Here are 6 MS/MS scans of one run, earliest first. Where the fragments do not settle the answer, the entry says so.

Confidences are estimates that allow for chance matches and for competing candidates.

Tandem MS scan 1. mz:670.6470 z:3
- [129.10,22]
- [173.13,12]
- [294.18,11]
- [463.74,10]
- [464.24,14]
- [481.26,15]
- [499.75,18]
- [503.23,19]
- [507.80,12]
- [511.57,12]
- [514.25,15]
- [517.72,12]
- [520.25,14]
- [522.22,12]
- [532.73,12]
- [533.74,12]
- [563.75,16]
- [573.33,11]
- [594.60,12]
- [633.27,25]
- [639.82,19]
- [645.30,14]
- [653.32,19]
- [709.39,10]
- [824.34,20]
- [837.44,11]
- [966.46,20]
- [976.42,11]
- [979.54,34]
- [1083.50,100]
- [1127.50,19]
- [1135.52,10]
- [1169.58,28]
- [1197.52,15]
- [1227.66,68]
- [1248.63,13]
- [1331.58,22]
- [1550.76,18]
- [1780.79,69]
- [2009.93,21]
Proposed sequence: no peptide assigned
Measured neutral mass: 2008.919 Da

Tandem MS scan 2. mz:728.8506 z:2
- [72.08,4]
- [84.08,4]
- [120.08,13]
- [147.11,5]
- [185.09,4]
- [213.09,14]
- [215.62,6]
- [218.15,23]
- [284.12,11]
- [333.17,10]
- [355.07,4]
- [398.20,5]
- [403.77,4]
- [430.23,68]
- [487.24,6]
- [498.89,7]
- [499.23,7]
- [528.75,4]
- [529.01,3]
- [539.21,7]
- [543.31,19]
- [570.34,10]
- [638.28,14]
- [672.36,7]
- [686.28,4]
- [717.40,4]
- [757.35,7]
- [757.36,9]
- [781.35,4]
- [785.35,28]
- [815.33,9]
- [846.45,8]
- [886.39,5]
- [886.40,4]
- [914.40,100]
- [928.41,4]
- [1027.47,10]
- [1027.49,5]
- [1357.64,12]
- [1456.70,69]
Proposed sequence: VGDMAPDVELPDAK 0.75
Measured neutral mass: 1455.687 Da
Fragment matches: internal-PD 213.09 | y2 218.15 | internal-APD 284.12 | y3 333.17 | y4 430.23 | y5 543.31 | y6 672.36 | b7 686.28 | a8 757.36 | b8 785.35 | a9 886.40 | b9 914.40 | b10 1027.47 | y13 1357.64 | prec 1456.70

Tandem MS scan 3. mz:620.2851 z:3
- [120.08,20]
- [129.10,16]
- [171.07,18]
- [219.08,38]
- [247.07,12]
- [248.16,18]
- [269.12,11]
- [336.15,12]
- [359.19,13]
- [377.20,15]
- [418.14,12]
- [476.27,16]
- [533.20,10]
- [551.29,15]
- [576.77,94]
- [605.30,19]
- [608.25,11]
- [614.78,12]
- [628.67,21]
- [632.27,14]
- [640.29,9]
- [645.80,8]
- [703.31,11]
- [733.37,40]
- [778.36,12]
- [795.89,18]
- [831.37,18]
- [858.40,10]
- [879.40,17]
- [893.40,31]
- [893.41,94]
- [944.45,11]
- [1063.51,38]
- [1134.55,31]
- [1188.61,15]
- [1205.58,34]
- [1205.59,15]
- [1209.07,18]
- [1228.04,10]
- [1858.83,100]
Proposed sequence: DMGQTVAAGLC(+57.02)QEVETK with a sodium ion in place of a proton (+21.982 Da) (unlocalised) 0.90
Source protein: Elongation factor 1-alpha (tuf, A0A1N5VKZ6); Taxon: Cuniculiplasma divulgatum; Measured neutral mass: 1857.833 Da
Fragment matches: a2 219.08 | b2 247.07 | y2 248.16 | y3-H2O 359.19 | y3 377.20 | y4 476.27 | b5 533.20 | b6 632.27 | b7 703.31 | y14 2+ 778.36 | b9 831.37 | b10 944.45 | prec 1858.83

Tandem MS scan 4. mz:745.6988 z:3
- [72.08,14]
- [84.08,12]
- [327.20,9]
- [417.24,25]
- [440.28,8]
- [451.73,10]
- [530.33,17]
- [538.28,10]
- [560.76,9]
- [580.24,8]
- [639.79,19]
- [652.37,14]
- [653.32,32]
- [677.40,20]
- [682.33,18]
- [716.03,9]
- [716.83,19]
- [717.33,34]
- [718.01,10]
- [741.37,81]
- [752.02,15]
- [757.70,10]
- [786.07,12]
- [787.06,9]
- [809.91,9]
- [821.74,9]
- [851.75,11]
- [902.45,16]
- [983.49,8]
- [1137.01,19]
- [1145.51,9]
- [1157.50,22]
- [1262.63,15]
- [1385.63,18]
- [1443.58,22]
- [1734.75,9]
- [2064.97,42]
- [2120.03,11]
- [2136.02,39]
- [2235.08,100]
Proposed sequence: VAEGEIGGLALTEPGAGSDAAAIK plus a calcium ion in place of two protons (+37.947 Da), site not determined 0.30
Measured neutral mass: 2234.075 Da
Fragment matches: y22 2064.97 | y23 2136.02 | prec 2235.08

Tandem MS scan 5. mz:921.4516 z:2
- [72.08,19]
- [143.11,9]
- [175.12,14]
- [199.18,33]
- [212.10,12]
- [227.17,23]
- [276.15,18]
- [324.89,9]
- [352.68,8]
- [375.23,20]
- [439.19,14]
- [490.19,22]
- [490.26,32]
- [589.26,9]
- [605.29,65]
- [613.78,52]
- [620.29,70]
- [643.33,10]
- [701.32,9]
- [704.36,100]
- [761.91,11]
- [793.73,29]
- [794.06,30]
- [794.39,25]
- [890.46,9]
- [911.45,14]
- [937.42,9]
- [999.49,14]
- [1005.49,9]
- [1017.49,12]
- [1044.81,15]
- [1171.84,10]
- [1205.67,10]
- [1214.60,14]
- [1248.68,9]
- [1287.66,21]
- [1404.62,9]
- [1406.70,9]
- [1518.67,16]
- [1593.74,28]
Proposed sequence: ILPNYDVDSVVDDISR with a sodium ion in place of a proton (+21.982 Da) (unlocalised) 0.90
Source protein: Succinyl-diaminopimelate desuccinylase (CPM_0812, A0A1N5U5H6); Taxon: Cuniculiplasma divulgatum; Measured neutral mass: 1840.889 Da
Fragment matches: y1 175.12 | b2 227.17 | y3 375.23 | y4 490.26 | y5 605.29 | y6 704.36 | y8 890.46 | y9 1005.49 | y12 1404.62 | y13 1518.67

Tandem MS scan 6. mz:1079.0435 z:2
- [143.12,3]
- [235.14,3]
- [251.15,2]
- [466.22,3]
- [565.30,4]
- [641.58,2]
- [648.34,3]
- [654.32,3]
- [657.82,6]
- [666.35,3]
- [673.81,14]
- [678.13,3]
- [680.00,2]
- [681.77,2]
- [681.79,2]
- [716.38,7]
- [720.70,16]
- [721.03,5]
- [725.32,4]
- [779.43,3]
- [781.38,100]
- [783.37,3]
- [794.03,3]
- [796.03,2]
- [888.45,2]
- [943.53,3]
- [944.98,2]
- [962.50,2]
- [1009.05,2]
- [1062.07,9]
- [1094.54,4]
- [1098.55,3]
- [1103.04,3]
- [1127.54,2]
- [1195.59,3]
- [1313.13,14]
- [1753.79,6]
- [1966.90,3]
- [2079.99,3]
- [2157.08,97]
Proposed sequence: IHPPN(+0.98)GVVFTEDAINYLEK 0.75
Measured neutral mass: 2156.072 Da
Fragment matches: b2 251.15 | y5-H2O 648.34 | b12 2+ 654.32 | y5 666.35 | b7 716.38 | y6 779.43 | y17-H2O 2+ 944.98 | b9 962.50 | y9 1094.54 | y10 1195.59 | prec 2157.08

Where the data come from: Taxon: Cuniculiplasma divulgatum. The sample: strain: S5 (JCM 30642T); material: cells; medium: modified DSMZ medium 88. The sample was digested using trypsin.